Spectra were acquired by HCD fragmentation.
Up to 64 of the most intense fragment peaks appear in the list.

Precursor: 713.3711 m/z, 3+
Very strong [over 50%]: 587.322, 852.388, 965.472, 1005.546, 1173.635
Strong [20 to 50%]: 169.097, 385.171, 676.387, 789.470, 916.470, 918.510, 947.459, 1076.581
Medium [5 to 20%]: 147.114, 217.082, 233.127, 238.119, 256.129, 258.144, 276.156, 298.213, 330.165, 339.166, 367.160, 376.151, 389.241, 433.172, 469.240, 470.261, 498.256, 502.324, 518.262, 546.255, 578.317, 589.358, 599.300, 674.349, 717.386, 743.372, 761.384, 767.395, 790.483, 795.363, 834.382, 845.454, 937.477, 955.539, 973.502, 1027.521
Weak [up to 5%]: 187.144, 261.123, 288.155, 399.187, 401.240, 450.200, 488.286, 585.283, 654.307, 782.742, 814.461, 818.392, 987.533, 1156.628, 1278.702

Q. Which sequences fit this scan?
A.
- FGSKPYDGIPASEISSILEK	very strong, 99%

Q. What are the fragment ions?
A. 147.11 [y1+ +K]; 276.16 [y2+ +E]; 389.24 [y3+ +L]; 502.32 [y4+ +I]; 589.36 [y5+ +S]; 676.39 [y6+ +S]; 789.47 [y7+ +I]; 918.51 [y8+ +E]; 1005.55 [y9+ +S]; 1076.58 [y10+ +A]; 1173.64 [y11+ +P]; 587.32 [y11++]; 795.36 [b7+]; 852.39 [b8+ +G]; 965.47 [b9+ +I]; 258.14 [y2-H2O+]; 987.53 [y9-H2O+]; 578.32 [y11-H2O++]; 834.38 [b8-H2O+]; 947.46 [b9-H2O+]; 937.48 [a9+]; 169.10 [int. PA]; 217.08 [int. SE]; 233.13 [int. PY-CO]; 238.12 [int. PAS-H2O]; 256.13 [int. PAS]; 261.12 [int. PY]; 288.16 [int. ISS]; 330.17 [int. SEI]; 376.15 [int. PYD]; 385.17 [int. PASE]; 401.24 [int. ISSI]; 433.17 [int. PYDG]; 498.26 [int. PASEI]; 546.26 [int. PYDGI]